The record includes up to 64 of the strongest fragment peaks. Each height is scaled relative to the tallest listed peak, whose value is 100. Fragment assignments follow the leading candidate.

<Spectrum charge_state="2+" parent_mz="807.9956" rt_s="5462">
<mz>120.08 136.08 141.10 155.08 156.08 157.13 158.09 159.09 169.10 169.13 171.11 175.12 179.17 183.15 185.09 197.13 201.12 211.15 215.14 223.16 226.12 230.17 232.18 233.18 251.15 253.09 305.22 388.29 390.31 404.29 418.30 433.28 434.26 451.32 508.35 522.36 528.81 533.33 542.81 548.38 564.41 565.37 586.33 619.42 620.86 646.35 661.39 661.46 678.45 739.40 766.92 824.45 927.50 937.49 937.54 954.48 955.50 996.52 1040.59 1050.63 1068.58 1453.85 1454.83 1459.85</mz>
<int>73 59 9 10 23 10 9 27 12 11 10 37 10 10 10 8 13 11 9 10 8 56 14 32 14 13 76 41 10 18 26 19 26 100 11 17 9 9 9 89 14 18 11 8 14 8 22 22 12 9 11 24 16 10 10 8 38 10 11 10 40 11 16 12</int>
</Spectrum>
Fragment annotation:
- 451.32: y1
- 565.37: y2
- 678.45: y3
- 434.26: b1
- 533.33: b2
- 661.39: b3
- 824.45: b4
- 937.54: b5
- 1050.63: b6
- 136.08: imm Y
- 305.22: cleaved tag
Match: (+304.21)-EVQYLLNK(+304.21) - secure, 99%
Modifications: a TMTpro tag on the N-terminus and a TMTpro tag on K8
Monoisotopic mass: 1613.9638 Da
Precursor error: +8.0 ppm
Matched intensity: 27%
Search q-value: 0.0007
From protein: Hypoxia up-regulated protein 1 (Hyou1, Q9JKR6)
Location: 901-908
Precursor neutral mass: 1613.977 Da
Order taken from the database: none

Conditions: The origin of the sample is Mus musculus. Sample details: run type: fraction series; material: hippocampus; fraction: 8. The sample was digested using trypsin. Measured on Orbitrap Exploris 480 (HCD).